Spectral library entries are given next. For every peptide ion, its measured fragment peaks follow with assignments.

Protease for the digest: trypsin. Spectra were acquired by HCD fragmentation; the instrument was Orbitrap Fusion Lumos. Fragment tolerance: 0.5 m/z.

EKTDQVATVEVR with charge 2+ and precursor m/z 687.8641
175.15	12	y1
222.18	8	?
240.15	45	b2-H2O
241.17	9	?
258.15	14	b2
274.26	32	y2
275.20	5	?
323.26	4	?
341.22	8	b3-H2O
345.18	10	?
359.25	12	b3
403.25	11	y3
428.18	4	?
429.16	6	?
438.32	4	?
443.29	4	?
444.22	5	?
446.33	5	a4
456.28	12	b4-H2O
457.26	5	?
473.30	6	?
474.32	9	b4
502.37	11	y4
567.30	7	?
584.34	4	b5-H2O
585.37	5	?
602.30	4	b5
603.39	30	y5
604.43	9	y5 isotope
614.64	5	?
623.51	24	y11++
645.42	5	?
655.40	5	?
656.44	7	y6-H2O
657.42	4	?
665.44	4	?
666.48	6	?
670.27	22	?
671.23	8	?
674.43	89	y6
675.42	33	y6 isotope
676.44	5	?
679.11	44	precursor-H2O++
679.96	11	?
683.42	6	b6-H2O
684.39	6	?
701.42	5	b6
773.47	56	y7
774.47	21	y7 isotope
775.47	5	?
884.53	13	y8-NH3
885.55	6	y8-NH3 isotope
901.56	49	y8
902.57	23	y8 isotope
903.54	6	?
1016.59	46	y9
1017.60	28	y9 isotope
1018.55	5	?
1099.60	10	y10-H2O
1100.59	8	?
1101.56	7	b10
1117.68	100	y10
1118.62	60	y10 isotope
1119.59	22	?
Conf.: secure, 99%